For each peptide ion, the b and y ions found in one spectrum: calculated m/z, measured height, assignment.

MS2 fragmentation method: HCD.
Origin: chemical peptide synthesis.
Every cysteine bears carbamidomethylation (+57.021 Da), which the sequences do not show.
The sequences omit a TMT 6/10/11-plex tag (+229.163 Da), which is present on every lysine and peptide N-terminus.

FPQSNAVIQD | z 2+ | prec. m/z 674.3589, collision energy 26
262.103 (0.237) "y2"
375.187 (0.158) "y3"
377.239 (0.026) "b1"
602.350 (0.053) "b3"
689.382 (0.026) "b4"
803.425 (0.079) "b5"
874.462 (0.447) "b6"
973.530 (1.000) "b7"
1086.615 (0.710) "b8"

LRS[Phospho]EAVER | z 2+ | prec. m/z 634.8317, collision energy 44
175.119 (1.000) "y1"
304.162 (0.090) "y2"
343.254 (0.160) "b1"
398.202 (0.030) "b4 2+"
403.230 (0.060) "y3"
433.720 (0.020) "b5 2+"
474.267 (0.190) "y4"
483.255 (0.010) "b6 2+"
499.355 (0.100) "b2"
603.310 (0.110) "y5"

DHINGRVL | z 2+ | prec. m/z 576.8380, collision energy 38
132.102 (0.060) "y1"
231.170 (0.080) "y2"
345.197 (0.830) "b1"
355.195 (0.170) "b4 2+"
383.706 (0.100) "b5 2+"
404.743 (0.060) "y7 2+"
444.293 (0.090) "y4"
461.756 (0.530) "b6 2+"
482.256 (0.390) "b2"
511.291 (0.260) "b7 2+"
558.336 (0.160) "y5"
595.340 (0.190) "b3"
671.420 (0.230) "y6"
709.383 (0.100) "b4"
766.405 (0.070) "b5"
808.479 (1.000) "y7"

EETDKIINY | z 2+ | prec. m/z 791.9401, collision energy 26
296.124 (0.030) "y2"
359.213 (0.090) "b1"
409.208 (0.010) "y3"
488.255 (0.110) "b2"
531.298 (0.150) "b5 2+"
587.840 (0.530) "b6 2+"
589.303 (0.030) "b3"
644.382 (1.000) "b7 2+"
701.403 (0.790) "b8 2+"
704.330 (0.380) "b4"
879.550 (0.250) "y5"
994.577 (0.020) "y6"
1095.625 (0.060) "y7"
1174.672 (0.030) "b6"
1224.667 (0.060) "y8"
1287.756 (0.020) "b7"

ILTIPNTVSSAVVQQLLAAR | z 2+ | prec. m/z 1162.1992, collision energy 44
175.119 (0.230) "y1"
246.156 (0.030) "y2"
317.193 (0.060) "y3"
343.254 (1.000) "b1"
430.277 (0.060) "y4"
456.338 (0.940) "b2"
543.361 (0.060) "y5"
557.386 (0.900) "b3"
670.470 (0.250) "b4"
799.478 (0.050) "y7"
827.468 (0.010) "y16 2+"
881.566 (0.020) "b6"
898.547 (0.060) "y8"
982.613 (0.030) "b7"
997.615 (0.030) "y9"
1068.652 (0.050) "y10"
1081.682 (0.010) "b8"
1155.684 (0.050) "y11"
1242.716 (0.100) "y12"
1341.785 (0.060) "y13"
1442.833 (0.040) "y14"
1556.875 (0.030) "y15"
1653.928 (0.280) "y16"
1767.012 (0.030) "y17"
1868.060 (0.030) "y18"
1981.144 (0.020) "y19"